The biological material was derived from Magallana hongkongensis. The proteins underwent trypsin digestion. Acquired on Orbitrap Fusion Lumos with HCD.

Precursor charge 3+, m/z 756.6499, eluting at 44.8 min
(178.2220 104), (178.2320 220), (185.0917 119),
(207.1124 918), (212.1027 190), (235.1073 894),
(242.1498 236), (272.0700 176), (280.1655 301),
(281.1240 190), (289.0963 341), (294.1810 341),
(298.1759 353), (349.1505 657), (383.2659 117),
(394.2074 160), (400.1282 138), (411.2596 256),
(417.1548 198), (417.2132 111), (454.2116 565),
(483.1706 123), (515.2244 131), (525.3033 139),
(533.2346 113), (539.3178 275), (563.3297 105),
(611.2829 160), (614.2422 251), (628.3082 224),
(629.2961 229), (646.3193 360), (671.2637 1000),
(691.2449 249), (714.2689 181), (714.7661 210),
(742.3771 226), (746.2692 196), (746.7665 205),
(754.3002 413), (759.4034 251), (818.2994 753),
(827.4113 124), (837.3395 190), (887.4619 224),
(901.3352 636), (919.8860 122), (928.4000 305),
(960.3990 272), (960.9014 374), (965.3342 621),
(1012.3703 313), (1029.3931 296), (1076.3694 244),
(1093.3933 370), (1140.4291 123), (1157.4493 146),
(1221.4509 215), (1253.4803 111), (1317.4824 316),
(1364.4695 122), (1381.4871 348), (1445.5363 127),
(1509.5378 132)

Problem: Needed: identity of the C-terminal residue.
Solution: Lysine, K.

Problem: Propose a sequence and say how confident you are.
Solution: YANPSLLQC(cam)QQM(ox)M(ox)GC(cam)C(cam)FK (99%)

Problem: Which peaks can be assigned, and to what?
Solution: y2 294.1810, y3 454.2116, y4 614.2422, y5 671.2637, y6 818.2994, y7 965.3342, y7^2 483.1706, y8 1093.3933, y9 1221.4509, y10 1381.4871, y10^2 691.2449, y11 1509.5378, y15^2 960.3990, b2 235.1073, b3 349.1505, b5 533.2346, b6 646.3193, b7 759.4034, b8 887.4619, y6-CH4SO 754.3002, y7-CH4SO 901.3352, y8-CH4SO 1029.3931, y8-NH3 1076.3694, y9-CH4SO 1157.4493, y10-CH4SO 1317.4824, y11-CH4SO 1445.5363, y11-NH3^2 746.7665, y15-CH4SO^2 928.4000, b5-H2O 515.2244, b6-H2O 628.3082, b6-NH3 629.2961, b7-NH3 742.3771, a2 207.1124, internal-PS 185.0917, internal-NP 212.1027, internal-LQ 242.1498, internal-PSL-H2O 280.1655, internal-QC(cam) 289.0963, internal-PSL 298.1759, internal-PSLL 411.2596, internal-QC(cam)Q 417.1548, internal-PSLLQ 539.3178, y15^2 isotope 960.9014

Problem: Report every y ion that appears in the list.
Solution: y2, y3, y4, y5, y6, y7, y8, y9, y10, y11 and y15.

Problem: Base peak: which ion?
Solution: Ion: y5. m/z: 671.2637. Corresponds to the last 5 residues (GCCFK), charge 1+.

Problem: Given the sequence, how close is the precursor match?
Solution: The theoretical m/z is 756.6507, which gives an error of -1.0 ppm.